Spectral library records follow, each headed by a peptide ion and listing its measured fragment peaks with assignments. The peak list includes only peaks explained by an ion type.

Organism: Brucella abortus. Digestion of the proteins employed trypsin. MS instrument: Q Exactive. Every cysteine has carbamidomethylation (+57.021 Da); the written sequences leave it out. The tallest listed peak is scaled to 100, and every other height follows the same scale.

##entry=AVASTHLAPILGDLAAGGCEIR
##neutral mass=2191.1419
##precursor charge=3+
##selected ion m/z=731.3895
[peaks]
[143.118, 14] [a2]
[171.113, 7] [b2]
[175.119, 24] [y1]
[183.149, 5] [int(PI-CO)]
[201.124, 9] [int(DL-CO)]
[211.145, 8] [int(PI)]
[227.175, 5] [int(IL)]
[229.119, 9] [int(DL)]
[288.203, 9] [y2]
[424.737, 6] [b9++]
[496.276, 20] [int(PILGD)]
[537.822, 6] [b11++]
[567.287, 5] [b6]
[634.300, 24] [y5]
[680.378, 28] [b7]
[691.322, 100] [y6]
[751.411, 60] [b8]
[762.359, 95] [y7]
[833.395, 66] [y8]
[961.553, 43] [b10]
[1074.632, 6] [b11]
[1246.684, 61] [b13]
How sure: 99%